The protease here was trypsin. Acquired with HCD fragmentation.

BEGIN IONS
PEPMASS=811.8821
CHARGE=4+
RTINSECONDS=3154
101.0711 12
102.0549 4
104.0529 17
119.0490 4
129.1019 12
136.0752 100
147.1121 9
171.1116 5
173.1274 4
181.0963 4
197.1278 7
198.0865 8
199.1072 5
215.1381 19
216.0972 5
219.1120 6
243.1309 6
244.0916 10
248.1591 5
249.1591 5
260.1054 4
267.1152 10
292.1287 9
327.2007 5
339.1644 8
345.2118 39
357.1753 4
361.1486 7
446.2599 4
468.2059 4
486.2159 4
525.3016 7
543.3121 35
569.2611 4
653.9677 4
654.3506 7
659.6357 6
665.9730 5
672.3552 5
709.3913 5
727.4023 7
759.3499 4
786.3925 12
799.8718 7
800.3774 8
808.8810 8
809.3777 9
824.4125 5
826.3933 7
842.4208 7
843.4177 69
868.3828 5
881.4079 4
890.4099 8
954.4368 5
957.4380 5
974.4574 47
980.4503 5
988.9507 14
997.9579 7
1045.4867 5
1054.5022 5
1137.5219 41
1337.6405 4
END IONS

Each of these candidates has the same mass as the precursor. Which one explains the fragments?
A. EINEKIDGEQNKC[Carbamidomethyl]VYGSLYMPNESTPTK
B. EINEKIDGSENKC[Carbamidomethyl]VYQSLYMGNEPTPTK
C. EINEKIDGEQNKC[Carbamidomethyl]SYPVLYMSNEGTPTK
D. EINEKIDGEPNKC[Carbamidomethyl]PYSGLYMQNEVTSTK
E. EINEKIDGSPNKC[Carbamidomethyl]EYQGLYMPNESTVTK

B

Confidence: 0.99
Ions assigned: immonium Q at 101.07, a1 at 102.05, immonium M at 104.05, y1-18 at 129.10, immonium Y at 136.08, y1 at 147.11, internal PT-28 at 171.11, internal PT-18 at 181.10, internal QS-18 at 198.09, internal PT at 199.11, a2 at 215.14, internal QS at 216.10, b2 at 243.13, internal NE at 244.09, y2 at 248.16, internal C[Carbamidomethyl]V at 260.11, internal YQ at 292.13, y3-18 at 327.20, b3-18 at 339.16, y3 at 345.21, b3 at 357.18, y4 at 446.26, b4-18 at 468.21, b4 at 486.22, y5-18 at 525.30, y5 at 543.31, y10^2 at 569.26, y6-18 at 654.35, y6 at 672.36, b6-18 at 709.39, b6 at 727.40, b13^2 at 759.35, y7 at 786.39, b14-18^2 at 799.87, b14-18^2 isotope at 800.38, b14^2 at 808.88, b14^2 isotope at 809.38, b7-18 at 824.41, y8-17 at 826.39, b7 at 842.42, y8 at 843.42, b15-18^2 at 881.41, b15^2 at 890.41, b16^2 at 954.44, y9-17 at 957.44, y9 at 974.46, b17-18^2 at 988.95, b17^2 at 997.96, b18-18^2 at 1045.49, b18^2 at 1054.50, y10 at 1137.52, y12 at 1337.64